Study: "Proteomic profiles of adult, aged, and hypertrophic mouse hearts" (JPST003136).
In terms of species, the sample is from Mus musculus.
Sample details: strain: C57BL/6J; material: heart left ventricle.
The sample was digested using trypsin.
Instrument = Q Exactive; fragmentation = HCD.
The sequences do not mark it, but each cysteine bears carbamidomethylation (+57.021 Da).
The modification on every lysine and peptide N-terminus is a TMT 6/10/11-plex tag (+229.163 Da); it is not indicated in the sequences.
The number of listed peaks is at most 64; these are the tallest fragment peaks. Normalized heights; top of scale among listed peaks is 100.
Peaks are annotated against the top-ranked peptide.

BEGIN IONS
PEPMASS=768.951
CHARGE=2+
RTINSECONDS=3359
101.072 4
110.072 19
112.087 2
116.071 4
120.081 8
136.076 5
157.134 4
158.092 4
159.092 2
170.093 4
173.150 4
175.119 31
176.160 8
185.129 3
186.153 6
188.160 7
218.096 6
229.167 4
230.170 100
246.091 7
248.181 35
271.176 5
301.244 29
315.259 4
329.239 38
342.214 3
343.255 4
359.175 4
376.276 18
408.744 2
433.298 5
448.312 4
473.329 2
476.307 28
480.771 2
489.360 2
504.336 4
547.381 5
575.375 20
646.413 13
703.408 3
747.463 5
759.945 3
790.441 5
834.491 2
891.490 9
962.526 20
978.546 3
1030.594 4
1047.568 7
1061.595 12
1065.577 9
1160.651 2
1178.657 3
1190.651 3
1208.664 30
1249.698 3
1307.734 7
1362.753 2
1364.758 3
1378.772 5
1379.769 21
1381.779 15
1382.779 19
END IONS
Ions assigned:
y1+ +R 175.119
y7+ 703.408
y8+ +S 790.441
y9+ +T 891.490
y10+ +A 962.526
y11+ +V 1061.595
y12+ +F 1208.664
b1+ +V 329.239
b2+ +F 476.307
b3+ +V 575.375
b4+ +A 646.413
b5+ +T 747.463
b6+ +S 834.491
b8+ +SG 978.546
b9+ +S 1065.577
b10+ +I 1178.657
b11+ +A 1249.698
y1-NH3+ 158.092
y2-NH3+ 271.176
y3-NH3+ 342.214
y12-H2O+ 1190.651
b9-H2O+ 1047.568
b10-H2O+ 1160.651
a1+ 301.244
a2+ 448.312
a3+ 547.381
prec-H2O++ 759.945
internal IA-CO 157.134
internal IA 185.129
imm R-NH3 112.087
imm F 120.081
cleaved tag 230.170
Candidates:
* VFVATSSGSIAIR	99%
Mods: only the fixed ones
Calculated mass: 1535.8874 Da
Bonds covered: 11 of 12
Precursor neutral mass: 1535.887 Da